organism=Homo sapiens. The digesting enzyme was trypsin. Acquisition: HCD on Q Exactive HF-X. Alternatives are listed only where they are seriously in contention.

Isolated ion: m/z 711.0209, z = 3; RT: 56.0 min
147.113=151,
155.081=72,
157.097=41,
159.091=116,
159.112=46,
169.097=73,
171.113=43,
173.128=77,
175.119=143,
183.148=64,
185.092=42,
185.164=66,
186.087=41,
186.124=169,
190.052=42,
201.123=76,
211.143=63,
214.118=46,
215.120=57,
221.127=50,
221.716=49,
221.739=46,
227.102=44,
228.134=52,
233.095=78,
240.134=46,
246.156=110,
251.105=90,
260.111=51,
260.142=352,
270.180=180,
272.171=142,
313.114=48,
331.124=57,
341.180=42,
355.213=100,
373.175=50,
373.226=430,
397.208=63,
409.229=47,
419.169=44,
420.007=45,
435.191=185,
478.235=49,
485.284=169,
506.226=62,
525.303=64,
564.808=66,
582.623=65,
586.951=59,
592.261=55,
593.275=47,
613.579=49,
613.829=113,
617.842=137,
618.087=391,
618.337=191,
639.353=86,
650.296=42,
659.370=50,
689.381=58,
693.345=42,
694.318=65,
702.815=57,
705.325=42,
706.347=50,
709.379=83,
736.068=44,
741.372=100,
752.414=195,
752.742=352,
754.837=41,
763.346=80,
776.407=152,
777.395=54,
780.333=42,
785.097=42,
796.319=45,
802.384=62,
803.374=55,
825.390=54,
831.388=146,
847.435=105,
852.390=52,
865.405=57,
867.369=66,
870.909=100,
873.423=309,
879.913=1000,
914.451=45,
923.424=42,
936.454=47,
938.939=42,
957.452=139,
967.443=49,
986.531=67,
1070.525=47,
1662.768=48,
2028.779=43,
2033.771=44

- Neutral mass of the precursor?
  Using (m/z − 1.00728) × 3, the mass is 2130.041 Da.

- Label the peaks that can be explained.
  147.113 y1 +K; 397.208 y3 +YS; 525.303 y4 +K; 741.372 y6 +TD; 957.452 y8 +SE; 1070.525 y9 +L; 831.388 y14^2; 879.913 y15^2 +P; 936.454 y16^2 +I; 260.142 b2 +MK; 373.226 b3 +I; 914.451 b8; 870.909 y15-H2O^2; 355.213 b3-H2O; 705.325 PSEMFL internal

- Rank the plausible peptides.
  MKIPPSEMFLSETDKYSK (almost certain, 99%)